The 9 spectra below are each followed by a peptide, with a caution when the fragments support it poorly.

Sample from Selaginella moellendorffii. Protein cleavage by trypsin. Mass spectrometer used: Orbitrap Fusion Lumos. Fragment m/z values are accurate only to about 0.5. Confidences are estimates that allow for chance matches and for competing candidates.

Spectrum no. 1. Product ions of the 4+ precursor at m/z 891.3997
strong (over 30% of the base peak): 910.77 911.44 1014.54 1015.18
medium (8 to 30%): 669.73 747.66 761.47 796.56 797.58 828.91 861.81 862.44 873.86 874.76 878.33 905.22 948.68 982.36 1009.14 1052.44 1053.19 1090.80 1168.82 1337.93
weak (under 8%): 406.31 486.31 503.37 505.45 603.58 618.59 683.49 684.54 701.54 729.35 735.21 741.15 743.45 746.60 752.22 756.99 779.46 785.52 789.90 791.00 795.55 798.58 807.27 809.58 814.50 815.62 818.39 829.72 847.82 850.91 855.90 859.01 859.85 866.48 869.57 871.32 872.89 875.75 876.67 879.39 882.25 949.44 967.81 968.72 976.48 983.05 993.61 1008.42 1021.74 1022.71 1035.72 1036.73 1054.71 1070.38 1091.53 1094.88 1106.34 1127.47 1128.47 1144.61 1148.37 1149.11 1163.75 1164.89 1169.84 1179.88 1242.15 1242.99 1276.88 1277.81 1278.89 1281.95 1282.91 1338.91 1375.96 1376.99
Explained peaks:
y(7) 882.25
y(13) 2+ 797.58
y(26) 3+ 1014.54
y(27) 3+ +N 1052.44
b(18) 2+ 1053.19
b(15)-H2O 2+ or y(22) 3+ 861.81
y(15) 2+ or y(23) 3+ 910.77
Top hit: EYNNPTIFVTENGFNQVHAPYKDSM(ox)DDNER picked at isotope +2
Estimated probability: 70%
Could also be: EYNNPTIFVTEN(deam)GFNQVHAPYKDSM(ox)DDNER picked at isotope +1 (15%); EYNNPTIFVTENGFNQVHAPYKDSM(ox)DDN(deam)ER picked at isotope +1 (5%); EYNNPTIFVTENGFN(deam)QVHAPYKDSM(ox)DDNER picked at isotope +1 (5%)
From protein: beta-glucosidase (SELMODRAFT_151109, D8RYS2)
Residues: 388-417

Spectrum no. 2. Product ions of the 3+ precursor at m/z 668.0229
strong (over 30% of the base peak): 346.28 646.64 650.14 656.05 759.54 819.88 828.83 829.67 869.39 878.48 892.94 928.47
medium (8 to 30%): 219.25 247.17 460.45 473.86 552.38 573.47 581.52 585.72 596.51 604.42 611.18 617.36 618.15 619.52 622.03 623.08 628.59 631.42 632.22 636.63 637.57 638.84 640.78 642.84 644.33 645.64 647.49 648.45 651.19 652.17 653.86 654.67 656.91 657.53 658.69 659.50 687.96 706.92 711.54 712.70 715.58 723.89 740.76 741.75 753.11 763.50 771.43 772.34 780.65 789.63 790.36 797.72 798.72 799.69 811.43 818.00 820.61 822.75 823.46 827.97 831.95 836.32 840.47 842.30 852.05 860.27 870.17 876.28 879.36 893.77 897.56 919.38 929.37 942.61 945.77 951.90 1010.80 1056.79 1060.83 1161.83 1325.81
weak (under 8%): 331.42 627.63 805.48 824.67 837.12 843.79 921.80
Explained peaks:
y(3) +LAK 331.42
y(4) +E 460.45
y(5) +W 646.64
y(6) +L 759.54
y(7) +W 945.77
y(8) +D 1060.83
y(9) +T 1161.83
y(9) 2+ 581.52
y(15) 2+ 828.83
y(17) 2+ +FV 951.90
b(2) +VF 247.17
b(3) +V 346.28
b(9) 840.47
b(11) +TD 1056.79
b(12) 2+ +W 622.03
b(15) 2+ +LWE 836.32
b(16) 2+ +L 892.94
b(17) 2+ +A 928.47
a(2) 219.25
y(5) isotope 647.49
Top hit: VFVPPAAGTTDWLWELAK picked at isotope +1
Estimated probability: 99%
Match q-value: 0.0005

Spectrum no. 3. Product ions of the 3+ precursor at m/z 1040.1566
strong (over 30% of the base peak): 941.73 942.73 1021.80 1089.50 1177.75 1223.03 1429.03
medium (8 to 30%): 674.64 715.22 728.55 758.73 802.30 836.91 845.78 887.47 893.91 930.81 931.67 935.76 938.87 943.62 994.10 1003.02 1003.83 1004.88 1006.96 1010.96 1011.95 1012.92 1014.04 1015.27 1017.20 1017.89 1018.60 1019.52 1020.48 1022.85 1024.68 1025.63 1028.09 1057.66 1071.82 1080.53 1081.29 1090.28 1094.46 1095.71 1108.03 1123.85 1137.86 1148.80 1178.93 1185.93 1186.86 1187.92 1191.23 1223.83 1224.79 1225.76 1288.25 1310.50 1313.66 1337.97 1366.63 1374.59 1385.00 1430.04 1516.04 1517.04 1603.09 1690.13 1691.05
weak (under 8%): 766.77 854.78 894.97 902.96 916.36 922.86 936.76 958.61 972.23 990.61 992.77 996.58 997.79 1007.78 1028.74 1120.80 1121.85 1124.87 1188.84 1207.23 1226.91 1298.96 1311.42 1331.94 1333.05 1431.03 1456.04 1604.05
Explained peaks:
y(6) 674.64
y(9) +PGI 941.73
y(13) 1331.94
y(14) +P 1429.03
y(14) 2+ 715.22
y(15) +S 1516.04
b(8) 958.61
b(9) +V 1057.66
b(10) +E 1186.86
b(20) 2+ 1089.50
b(23) 2+ +PGI 1223.03
y(15) 2+ or b(6) 758.73
y(9) isotope 942.73
y(13) isotope 1333.05
y(14) isotope 1430.04
y(15) isotope 1517.04
Top hit: NVEN(deam)YHAEVEQAAFSPGSFVPGIEASPDR
Estimated probability: 45%
Could also be: N(deam)VENYHAEVEQAAFSPGSFVPGIEASPDR (40%)

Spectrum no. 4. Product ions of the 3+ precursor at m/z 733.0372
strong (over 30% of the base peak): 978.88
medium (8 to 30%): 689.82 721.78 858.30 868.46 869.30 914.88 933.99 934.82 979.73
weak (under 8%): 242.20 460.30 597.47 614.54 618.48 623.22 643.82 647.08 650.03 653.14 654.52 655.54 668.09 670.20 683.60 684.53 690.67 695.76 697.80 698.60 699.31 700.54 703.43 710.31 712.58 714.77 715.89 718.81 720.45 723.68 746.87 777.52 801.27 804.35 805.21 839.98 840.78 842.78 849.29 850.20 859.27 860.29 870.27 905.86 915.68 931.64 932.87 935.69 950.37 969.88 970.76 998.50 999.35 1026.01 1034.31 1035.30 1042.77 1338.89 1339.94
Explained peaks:
y(15) 2+ 858.30
y(16) 2+ +I 914.88
y(18) 2+ +GA 978.88
b(6) 597.47
y(19)-NH3 3+ or y(19)-H2O 3+ 689.82
Top hit: LQGAINFN(deam)GGGHVNHSIFWK
Estimated probability: 90%
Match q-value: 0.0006
From protein: Superoxide dismutase (SELMODRAFT_231474, D8RG13)
Residues: 72-91

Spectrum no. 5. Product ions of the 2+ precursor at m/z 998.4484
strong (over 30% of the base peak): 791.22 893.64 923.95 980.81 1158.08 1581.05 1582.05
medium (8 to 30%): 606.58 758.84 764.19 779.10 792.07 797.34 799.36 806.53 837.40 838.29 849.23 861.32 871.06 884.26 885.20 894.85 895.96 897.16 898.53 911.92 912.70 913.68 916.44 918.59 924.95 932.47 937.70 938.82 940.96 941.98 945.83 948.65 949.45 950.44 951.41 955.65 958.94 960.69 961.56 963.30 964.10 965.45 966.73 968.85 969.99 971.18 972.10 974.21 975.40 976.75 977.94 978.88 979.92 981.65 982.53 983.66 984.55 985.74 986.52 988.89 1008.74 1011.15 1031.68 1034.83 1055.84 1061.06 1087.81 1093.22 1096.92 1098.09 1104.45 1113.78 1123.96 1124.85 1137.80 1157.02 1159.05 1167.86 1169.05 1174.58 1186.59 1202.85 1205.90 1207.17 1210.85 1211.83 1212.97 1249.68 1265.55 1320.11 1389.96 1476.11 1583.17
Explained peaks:
y(4) 606.58
y(6) +TV 806.53
y(7) +S 893.64
y(8) +D 1008.74
y(10) +SD 1210.85
y(13) +PSW 1581.05
y(13) 2+ 791.22
y(10) isotope 1211.83
y(13) isotope 1582.05
Top hit: NGGWPSWSDDSTVFFHR picked at isotope +1
Estimated probability: 95%
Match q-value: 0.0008

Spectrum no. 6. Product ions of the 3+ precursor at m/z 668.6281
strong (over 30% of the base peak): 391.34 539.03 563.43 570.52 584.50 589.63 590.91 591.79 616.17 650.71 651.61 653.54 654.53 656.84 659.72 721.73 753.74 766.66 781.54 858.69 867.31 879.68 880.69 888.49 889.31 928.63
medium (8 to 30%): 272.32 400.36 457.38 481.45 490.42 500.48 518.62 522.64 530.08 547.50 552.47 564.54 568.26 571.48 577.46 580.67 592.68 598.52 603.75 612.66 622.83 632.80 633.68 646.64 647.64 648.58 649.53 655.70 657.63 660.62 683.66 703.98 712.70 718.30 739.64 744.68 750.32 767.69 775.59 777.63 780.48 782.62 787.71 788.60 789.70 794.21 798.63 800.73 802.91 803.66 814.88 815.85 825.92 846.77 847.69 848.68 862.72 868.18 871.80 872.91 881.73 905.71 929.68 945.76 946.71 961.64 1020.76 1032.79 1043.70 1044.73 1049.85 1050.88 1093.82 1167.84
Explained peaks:
y(2) +PR 272.32
y(3) +Q 400.36
y(4) +Y 563.43
y(5) +W(diox) 781.54
y(6) +F 928.63
y(7) +D 1043.70
b(9) 961.64
b(9) 2+ 481.45
b(10) 2+ +D 539.03
b(11) 2+ +F 612.66
b(12) 2+ +W(diox) 721.73
b(13) 2+ +Y 802.91
b(14) 2+ +Q 867.31
y(4) isotope 564.54
y(6) isotope 929.68
Top hit: QGHSPSFGYDFW(diox)YQPR
Estimated probability: 40%

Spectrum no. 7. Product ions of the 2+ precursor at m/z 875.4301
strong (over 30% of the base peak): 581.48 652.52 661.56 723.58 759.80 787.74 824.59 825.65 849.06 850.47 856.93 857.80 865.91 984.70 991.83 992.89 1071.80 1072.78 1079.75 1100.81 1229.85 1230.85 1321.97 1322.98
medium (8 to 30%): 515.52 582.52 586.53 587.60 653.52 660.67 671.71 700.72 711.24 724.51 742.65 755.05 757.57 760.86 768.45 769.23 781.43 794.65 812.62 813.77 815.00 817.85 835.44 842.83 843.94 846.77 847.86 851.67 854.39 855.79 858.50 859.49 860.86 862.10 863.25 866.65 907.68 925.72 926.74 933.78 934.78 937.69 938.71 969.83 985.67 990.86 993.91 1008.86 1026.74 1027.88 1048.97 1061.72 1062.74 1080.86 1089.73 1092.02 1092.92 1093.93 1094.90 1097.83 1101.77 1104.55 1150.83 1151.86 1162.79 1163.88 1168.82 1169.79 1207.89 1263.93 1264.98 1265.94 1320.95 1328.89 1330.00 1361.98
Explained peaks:
y(5) 581.48
y(6) +A 652.52
y(7) +A 723.58
y(8) +T 824.59
y(9) +L 937.69
y(10) +Y 1100.81
y(11) +E 1229.85
y(12) +V 1328.89
b(7) 812.62
b(8) +L 925.72
b(9) +T 1026.74
b(10) +A 1097.83
b(11) +A 1168.82
b(7)-H2O 794.65
b(8)-H2O 907.68
b(10)-H2O 1079.75
b(11)-H2O 1150.83
precursor-H2O 2+ 865.91
y(5) isotope 582.52
y(6) isotope 653.52
y(7) isotope 724.51
y(8) isotope 825.65
b(8) isotope 926.74
b(9) isotope 1027.88
b(10)-H2O isotope 1080.86
y(10) isotope 1101.77
b(11)-H2O isotope 1151.86
b(11) isotope 1169.79
y(11) isotope 1230.85
Top hit: SYGLVEYLTAAGDAYR picked at isotope +1
Estimated probability: 99%
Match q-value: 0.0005

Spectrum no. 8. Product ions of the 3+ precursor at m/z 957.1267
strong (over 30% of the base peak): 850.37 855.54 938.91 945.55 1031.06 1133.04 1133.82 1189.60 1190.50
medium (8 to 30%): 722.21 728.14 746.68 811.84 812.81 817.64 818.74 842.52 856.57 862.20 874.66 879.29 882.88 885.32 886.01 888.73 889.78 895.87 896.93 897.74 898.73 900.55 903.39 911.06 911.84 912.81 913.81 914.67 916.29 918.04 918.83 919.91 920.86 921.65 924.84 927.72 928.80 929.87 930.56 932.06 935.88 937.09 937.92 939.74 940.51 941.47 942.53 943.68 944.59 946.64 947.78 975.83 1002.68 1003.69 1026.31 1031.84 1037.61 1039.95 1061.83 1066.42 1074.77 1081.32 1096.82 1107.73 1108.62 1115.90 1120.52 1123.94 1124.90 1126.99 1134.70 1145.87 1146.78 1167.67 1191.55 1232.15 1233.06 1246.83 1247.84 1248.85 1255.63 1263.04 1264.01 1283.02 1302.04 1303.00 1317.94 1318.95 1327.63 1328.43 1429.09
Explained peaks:
y(17) 2+ 911.06
y(19) 2+ +Q(deam)E 1039.95
y(20) 2+ +W 1133.04
y(21) 2+ +L 1189.60
y(22) 2+ +F 1263.04
y(23) 2+ +E 1327.63
b(14) 2+ 811.84
b(22) 2+ 1255.63
Top hit: TLEFLWQ(deam)EGHTAHATAQEAEEEALR picked at isotope +1
Estimated probability: 50%
Could also be: TLEFLWQEGHTAHATAQ(deam)EAEEEALR picked at isotope +1 (35%)

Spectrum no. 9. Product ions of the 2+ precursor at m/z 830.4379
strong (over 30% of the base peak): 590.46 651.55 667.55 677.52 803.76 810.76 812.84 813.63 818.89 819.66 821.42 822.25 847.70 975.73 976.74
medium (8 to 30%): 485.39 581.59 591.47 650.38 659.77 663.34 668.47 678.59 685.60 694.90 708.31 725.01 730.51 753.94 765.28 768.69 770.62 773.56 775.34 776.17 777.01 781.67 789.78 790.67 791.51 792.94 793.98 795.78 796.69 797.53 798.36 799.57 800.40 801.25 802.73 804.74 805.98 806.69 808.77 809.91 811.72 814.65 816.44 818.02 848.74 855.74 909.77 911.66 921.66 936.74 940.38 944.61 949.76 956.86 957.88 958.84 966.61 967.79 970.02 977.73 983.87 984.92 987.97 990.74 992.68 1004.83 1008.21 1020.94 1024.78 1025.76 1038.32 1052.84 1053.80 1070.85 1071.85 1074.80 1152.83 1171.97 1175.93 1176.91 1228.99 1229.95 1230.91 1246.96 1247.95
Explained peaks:
y(6) 590.46
y(7) +S 677.52
y(8) +L 790.67
y(9) +G 847.70
y(10) +Q 975.73
y(11) +V 1074.80
y(12) +T 1175.93
y(13) +A 1246.96
b(5) 485.39
b(7) +TV 685.60
b(11) 1070.85
b(7)-H2O 667.55
precursor-H2O 2+ 821.42
y(6) isotope 591.47
y(7) isotope 678.59
y(9) isotope 848.74
y(12) isotope 1176.91
y(13) isotope 1247.95
Top hit: N(deam)GQIATVQGLSGTGSLR
Estimated probability: 80%
Could also be: NGQ(deam)IATVQGLSGTGSLR (15%)